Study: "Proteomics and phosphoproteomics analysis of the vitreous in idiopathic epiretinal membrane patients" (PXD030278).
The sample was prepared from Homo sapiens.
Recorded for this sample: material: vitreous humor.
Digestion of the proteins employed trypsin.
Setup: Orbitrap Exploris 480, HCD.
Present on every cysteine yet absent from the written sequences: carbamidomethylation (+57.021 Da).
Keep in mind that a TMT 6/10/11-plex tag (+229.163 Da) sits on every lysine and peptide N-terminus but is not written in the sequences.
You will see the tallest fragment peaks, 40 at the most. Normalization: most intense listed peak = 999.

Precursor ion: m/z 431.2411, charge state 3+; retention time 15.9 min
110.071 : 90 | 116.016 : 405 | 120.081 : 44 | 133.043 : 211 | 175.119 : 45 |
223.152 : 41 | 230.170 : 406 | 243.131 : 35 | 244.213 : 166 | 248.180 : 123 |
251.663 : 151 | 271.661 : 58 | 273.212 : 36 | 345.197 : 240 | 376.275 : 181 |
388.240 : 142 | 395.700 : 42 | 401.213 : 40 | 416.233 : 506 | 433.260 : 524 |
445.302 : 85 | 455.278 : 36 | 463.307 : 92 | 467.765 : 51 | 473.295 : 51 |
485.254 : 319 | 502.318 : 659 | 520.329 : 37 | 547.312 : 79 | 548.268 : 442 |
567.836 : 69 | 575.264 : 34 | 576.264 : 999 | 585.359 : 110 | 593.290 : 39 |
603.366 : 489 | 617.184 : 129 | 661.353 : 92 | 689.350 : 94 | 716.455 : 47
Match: no reliable match